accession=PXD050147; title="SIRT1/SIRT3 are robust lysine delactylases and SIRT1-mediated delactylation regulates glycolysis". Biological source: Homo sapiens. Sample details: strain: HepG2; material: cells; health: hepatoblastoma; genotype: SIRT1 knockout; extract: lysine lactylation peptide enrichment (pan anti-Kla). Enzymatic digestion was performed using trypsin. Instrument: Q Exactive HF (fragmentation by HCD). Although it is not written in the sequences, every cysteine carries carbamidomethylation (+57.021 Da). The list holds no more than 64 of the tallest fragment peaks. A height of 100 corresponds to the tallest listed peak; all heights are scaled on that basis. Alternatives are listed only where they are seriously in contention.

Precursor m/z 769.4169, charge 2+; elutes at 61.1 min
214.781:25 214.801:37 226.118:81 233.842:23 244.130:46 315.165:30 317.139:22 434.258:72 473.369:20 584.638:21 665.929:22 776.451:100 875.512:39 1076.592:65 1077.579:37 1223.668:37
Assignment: ATAAFSNVGTAISK(+72.02)K (prob. 0.40)
Observed mass: 1536.819 Da
Peak annotations: 434.258 y3, 776.451 y7, 875.512 y8, 1076.592 y10, 1223.668 y11, 244.130 b3, 315.165 b4, 226.118 b3-H2O